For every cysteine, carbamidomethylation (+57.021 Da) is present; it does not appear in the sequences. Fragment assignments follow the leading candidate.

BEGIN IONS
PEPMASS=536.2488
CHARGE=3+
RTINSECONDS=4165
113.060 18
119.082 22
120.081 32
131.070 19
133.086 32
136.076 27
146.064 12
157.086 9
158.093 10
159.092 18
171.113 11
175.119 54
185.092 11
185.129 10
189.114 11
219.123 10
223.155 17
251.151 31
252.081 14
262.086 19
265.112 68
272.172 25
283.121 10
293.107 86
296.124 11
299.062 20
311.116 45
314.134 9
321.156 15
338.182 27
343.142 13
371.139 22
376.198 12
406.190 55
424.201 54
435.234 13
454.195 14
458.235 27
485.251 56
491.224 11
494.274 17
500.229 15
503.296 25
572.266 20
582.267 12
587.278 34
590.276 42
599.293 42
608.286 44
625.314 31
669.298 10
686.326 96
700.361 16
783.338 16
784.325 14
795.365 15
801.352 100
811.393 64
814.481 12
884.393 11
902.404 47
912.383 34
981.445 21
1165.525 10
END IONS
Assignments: 175.119 (y1), 338.182 (y2), 485.251 (y3), 599.293 (y4), 686.326 (y5), 801.352 (y6), 902.404 (y7), 500.229 (y8^2), 311.116 (b2), 424.201 (b3), 608.286 (b5), 158.093 (y1-NH3), 321.156 (y2-NH3), 582.267 (y4-NH3), 669.298 (y5-NH3), 783.338 (y6-H2O), 784.325 (y6-NH3), 884.393 (y7-H2O), 981.445 (y8-H2O), 491.224 (y8-H2O^2), 1165.525 (y10-H2O), 293.107 (b2-H2O), 406.190 (b3-H2O), 590.276 (b5-H2O), 146.064 (a1), 283.121 (a2), 185.092 (int. PS), 223.155 (int. HL-CO), 251.151 (int. HL), 296.124 (int. PTD-H2O), 314.134 (int. PTD), 435.234 (int. HLPS), 120.081 (immonium F), 136.076 (immonium Y)
First choice: (ac)-MHLPSPTDSNFYR (confidence 0.99)
Formula: C71H103N19O22S; Error: -0.0 ppm; Taxon: Homo sapiens; Measured neutral mass: 1605.725 Da; Order not fixed by the main ion series: M1-H2, P4-S5

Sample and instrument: Sample from Homo sapiens. Sample conditions: material: cells; genotype: EGFR S1039A; treatment: EGF; extract: EGFR immunoprecipitate; method: AP-MS, Q Exactive. Digestion of the proteins employed trypsin. Fragmentation used: HCD.